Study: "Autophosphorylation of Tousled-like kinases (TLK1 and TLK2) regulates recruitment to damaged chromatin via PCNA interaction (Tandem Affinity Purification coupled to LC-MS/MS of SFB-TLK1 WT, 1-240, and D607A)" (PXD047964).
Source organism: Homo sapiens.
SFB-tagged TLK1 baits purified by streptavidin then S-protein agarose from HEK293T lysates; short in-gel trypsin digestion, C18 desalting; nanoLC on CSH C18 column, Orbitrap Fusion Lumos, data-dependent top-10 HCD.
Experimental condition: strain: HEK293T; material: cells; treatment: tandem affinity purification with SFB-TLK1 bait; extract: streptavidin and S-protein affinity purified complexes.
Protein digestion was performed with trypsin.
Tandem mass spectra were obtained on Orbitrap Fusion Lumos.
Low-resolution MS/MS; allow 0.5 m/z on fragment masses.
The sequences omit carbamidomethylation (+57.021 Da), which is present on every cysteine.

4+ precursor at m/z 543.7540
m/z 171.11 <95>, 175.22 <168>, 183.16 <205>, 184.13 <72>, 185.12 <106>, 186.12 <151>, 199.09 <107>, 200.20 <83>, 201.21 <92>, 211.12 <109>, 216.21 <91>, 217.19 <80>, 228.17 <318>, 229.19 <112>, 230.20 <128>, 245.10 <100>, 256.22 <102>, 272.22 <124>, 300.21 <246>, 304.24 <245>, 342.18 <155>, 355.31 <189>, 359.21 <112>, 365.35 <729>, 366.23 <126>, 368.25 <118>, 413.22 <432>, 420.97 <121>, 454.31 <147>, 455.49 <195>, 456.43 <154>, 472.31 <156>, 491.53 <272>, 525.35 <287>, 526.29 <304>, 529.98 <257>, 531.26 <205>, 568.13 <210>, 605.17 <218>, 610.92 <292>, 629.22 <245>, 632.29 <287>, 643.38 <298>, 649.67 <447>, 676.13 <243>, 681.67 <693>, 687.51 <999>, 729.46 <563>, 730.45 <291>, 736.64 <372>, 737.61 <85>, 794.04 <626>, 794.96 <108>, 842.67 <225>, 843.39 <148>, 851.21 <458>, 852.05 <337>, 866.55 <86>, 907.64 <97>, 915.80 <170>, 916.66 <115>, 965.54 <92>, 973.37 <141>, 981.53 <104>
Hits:
  INNEDN[Deamidated]SQFKDHPTLNER	65%
  INNEDNSQ[Deamidated]FKDHPTLNER	30%
Positional isomers that this scan does not fully resolve.
Species: Homo sapiens
Peaks accounted for, taking the likeliest candidate: 365.35 [y6²⁺]; 794.04 [y13²⁺]; 729.46 [y6]; 851.21 [y14²⁺]; 736.64 [y12²⁺]; 228.17 [b2]; 730.45 [y6 isotope]; 632.29 [y5]; 491.53 [y8²⁺ or y12³⁺]; 629.22 [y10²⁺]; 304.24 [y2]; 531.26 [y4]; 175.22 [y1]; 342.18 [b3]; 454.31 [b4-NH3]; 973.37 [y16²⁺]; 211.12 [b2-NH3]; 981.53 [y8]; 866.55 [y7]